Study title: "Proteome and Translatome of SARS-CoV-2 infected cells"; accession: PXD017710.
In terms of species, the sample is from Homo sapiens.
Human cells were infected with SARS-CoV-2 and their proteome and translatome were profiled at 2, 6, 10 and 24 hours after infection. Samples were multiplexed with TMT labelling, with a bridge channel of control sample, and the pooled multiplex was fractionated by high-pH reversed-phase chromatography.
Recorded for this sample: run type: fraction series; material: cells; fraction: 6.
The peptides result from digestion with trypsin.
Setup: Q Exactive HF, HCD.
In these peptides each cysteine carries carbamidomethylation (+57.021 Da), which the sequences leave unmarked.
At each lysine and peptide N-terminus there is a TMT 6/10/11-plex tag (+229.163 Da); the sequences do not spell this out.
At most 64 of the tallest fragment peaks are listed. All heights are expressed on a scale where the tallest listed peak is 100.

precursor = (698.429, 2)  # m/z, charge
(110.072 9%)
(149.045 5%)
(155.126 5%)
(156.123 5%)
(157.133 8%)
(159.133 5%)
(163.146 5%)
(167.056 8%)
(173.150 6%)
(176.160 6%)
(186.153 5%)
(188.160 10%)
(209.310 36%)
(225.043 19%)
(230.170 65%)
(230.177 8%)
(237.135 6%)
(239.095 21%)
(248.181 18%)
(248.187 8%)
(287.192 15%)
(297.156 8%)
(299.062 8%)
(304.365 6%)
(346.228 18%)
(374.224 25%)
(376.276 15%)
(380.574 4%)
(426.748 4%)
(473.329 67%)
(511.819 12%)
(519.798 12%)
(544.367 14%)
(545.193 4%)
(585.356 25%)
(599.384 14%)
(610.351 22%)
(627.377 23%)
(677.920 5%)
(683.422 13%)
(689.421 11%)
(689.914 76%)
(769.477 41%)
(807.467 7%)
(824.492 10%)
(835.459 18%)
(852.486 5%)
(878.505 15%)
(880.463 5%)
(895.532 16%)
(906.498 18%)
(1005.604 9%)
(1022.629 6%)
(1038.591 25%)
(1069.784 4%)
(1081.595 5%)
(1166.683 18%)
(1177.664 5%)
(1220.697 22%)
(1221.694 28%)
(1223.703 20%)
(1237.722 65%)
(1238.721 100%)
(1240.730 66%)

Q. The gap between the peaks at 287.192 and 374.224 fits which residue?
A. Observed difference: 87.032. Matching residue: serine (S). Residue mass: 87.032.

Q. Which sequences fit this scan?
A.
#1 GSPRPQAPK (confidence 0.99)

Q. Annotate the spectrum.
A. 689.914 parent-NH3^2 | 473.329 y2 | 230.170 whole tag | 769.477 y5 | 374.224 b2 | 627.377 b4 | 610.351 b4-NH3 | 835.459 b6-NH3 | 906.498 b7-NH3 | 346.228 a2 | 287.192 b1 | 376.276 y1 | 544.367 y3 | 599.384 a4 | 511.819 y7^2 | 689.421 parent-H2O^2 | 824.492 a6 | 1005.604 y7-NH3 | 297.156 int(PQA) | 1022.629 y7 | 852.486 b6 | 426.748 b6^2

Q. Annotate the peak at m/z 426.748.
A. m/z 426.748 is identified as b6^2, representing the first 6 residues (GSPRPQ), charge 2+.

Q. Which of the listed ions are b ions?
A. b1, b2, b4 and b6.

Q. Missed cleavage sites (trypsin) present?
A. No missed sites.

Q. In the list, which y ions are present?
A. y1, y2, y3, y5 and y7.